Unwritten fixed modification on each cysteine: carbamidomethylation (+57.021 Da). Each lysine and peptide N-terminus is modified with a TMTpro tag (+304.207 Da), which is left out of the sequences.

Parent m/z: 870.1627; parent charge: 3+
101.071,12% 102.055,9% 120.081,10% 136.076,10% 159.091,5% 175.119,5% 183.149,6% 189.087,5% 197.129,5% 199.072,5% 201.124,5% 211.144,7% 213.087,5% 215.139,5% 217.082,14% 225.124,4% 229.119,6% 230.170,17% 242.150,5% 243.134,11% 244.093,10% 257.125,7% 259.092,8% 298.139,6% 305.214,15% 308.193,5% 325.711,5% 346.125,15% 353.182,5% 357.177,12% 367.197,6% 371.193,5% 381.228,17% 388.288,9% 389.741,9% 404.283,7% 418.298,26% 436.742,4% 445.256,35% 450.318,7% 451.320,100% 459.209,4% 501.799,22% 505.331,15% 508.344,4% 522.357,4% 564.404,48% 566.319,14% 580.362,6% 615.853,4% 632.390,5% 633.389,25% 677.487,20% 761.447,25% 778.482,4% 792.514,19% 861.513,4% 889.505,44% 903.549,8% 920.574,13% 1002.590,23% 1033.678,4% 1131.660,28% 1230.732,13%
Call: LSQQQIEVSEEIQDLLK [0.99]
Calculated monoisotopic mass: 2607.4616 Da; Error: +1.8 ppm; Explained intensity: 65%; Cleavages seen: 11 of 16; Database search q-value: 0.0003; Order not fixed by the main ion series: E7-I12
Peaks accounted for:
* 101.071 = Imm-Q
* 102.055 = Imm-E
* 189.087 = int SE-CO
* 199.072 = int SE-H2O
* 201.124 = int EV-CO
* 215.139 = int IE-CO
* 217.082 = int SE
* 225.124 = int IE-H2O
* 229.119 = int EV
* 242.150 = int QI
* 243.134 = int IE
* 244.093 = int QD
* 257.125 = int QQ
* 259.092 = int EE
* 305.214 = tag ion
* 346.125 = int SEE
* 353.182 = int QIE-H2O
* 357.177 = int IQD
* 371.193 = int QIE
* 418.298 = b_1
* 451.320 = y_1
* 459.209 = int SEEI
* 505.331 = b_2
* 564.404 = y_2
* 633.389 = b_3
* 677.487 = y_3
* 761.447 = b_4
* 792.514 = y_4
* 861.513 = a_5
* 889.505 = b_5
* 903.549 = y_5-NH3
* 920.574 = y_5
* 1002.590 = b_6

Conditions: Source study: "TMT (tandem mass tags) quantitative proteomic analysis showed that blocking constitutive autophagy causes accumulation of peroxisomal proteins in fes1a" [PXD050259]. The origin of the sample is Arabidopsis thaliana. Conditions of this sample: material: seedlings; medium: MS solid medium. Digestion was done with trypsin. Tandem mass spectra were obtained on Q Exactive HF by means of HCD fragmentation.